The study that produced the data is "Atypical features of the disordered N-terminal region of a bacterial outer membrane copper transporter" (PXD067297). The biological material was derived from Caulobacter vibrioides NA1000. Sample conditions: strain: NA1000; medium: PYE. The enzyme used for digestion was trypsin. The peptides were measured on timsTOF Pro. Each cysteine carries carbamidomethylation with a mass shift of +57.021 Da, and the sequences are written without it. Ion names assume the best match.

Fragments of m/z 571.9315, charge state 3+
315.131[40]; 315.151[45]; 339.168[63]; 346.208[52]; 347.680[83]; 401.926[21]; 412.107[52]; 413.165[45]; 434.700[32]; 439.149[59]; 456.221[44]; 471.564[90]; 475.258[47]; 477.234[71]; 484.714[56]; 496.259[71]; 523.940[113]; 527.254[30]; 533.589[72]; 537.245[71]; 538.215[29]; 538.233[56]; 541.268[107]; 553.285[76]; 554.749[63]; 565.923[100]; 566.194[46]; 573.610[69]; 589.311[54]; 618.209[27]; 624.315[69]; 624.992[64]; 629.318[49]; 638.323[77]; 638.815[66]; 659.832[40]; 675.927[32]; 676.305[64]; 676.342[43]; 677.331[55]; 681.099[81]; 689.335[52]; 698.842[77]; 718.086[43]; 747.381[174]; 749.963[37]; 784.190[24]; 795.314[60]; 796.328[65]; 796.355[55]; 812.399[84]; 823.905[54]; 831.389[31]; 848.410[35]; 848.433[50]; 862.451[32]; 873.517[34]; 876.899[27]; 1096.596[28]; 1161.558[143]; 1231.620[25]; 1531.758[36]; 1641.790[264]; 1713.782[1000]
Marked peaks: 475.258 (y4); 589.311 (y5 +N); 676.342 (y6 +S); 747.381 (y7 +A); 848.433 (y8 +T); 638.323 (y13^2); 533.589 (y16^3 +ADH); 831.389 (y8-17); 629.318 (y13-18^2); 565.923 (p-18^3); 1713.782 (p)
Ranking:
#1 DADHIGDAATASNKDGR: 0.90
PTMs: none
Mass error: +0.7 ppm
Protein: Methyl-accepting chemotaxis protein (CCNA_02364, A0A0H3CBW6)
Taxon: Caulobacter vibrioides
Measured neutral mass: 1712.773 Da